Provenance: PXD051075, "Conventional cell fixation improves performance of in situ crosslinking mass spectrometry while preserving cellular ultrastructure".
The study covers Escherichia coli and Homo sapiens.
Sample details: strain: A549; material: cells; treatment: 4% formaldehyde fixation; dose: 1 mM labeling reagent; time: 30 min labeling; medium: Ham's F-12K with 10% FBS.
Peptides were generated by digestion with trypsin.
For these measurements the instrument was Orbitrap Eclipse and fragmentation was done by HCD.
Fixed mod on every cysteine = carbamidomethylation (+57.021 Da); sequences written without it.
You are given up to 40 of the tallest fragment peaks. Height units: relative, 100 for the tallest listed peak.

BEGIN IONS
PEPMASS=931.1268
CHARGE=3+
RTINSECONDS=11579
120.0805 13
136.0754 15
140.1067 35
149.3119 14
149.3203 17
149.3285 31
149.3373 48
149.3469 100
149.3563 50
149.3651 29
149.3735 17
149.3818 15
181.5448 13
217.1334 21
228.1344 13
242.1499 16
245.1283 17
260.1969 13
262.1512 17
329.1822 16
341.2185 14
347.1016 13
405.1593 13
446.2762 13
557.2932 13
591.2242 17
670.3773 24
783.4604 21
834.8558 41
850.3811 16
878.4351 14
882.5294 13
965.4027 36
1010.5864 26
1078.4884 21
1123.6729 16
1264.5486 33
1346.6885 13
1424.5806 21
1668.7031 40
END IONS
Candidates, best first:
#1 ILDSGK[Propionyl]IVQIPFCGEIDCEDWIK [highly likely]
Modifications: propionylation on K6
Calculated monoisotopic mass: 2790.3608 Da
Matched intensity: 45%
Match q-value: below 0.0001
Source protein: Bifunctional glutamate/proline--tRNA ligase (EPRS1, P07814)
Position in protein: 1436-1458
Neutral mass: 2790.359 Da
Annotated peaks: imm F = 120.0805 | y2 = 260.1969 | int(SGK[Propionyl]) = 329.1822 | int(IVQ) = 341.2185 | int(CGE) = 347.1016 | int(PFC) = 405.1593 | y3 = 446.2762 | int(PFCGE) = 591.2242 | b6 = 670.3773 | b7 = 783.4604 | y13(2+) = 834.8558 | y6 = 850.3811 | b8 = 882.5294 | y7 = 965.4027 | b9 = 1010.5864 | y8 = 1078.4884 | b10 = 1123.6729 | y10 = 1264.5486 | y11 = 1424.5806 | y13 = 1668.7031